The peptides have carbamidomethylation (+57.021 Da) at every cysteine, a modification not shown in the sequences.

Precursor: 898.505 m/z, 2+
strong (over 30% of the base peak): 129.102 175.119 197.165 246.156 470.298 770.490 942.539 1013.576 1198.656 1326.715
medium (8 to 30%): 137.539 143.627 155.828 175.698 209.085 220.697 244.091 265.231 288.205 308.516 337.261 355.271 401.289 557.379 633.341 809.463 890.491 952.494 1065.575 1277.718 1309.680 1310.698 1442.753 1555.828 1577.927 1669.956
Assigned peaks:
175.119  y1 +R
288.205  y2 +L
401.289  y3 +L
557.379  y5 +GV
770.490  y7 +NV
942.539  y9 +GD
1013.576  y10 +A
1198.656  y12 +GQ
1326.715  y13 +Q
355.271  b3 +KIL
470.298  b4 +D
1309.680  y13-NH3
337.261  b3-H2O
244.091  internal DQ
Suggested sequence: KILDQGQAGDNVGVLLR
How sure: secure
Modifications: none; Matched intensity: 53%; Bond coverage: 10 of 16; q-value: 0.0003

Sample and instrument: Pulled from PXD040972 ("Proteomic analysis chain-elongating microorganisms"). The proteins had been digested by trypsin. The instrument was Q Exactive, and the fragmentation method was HCD.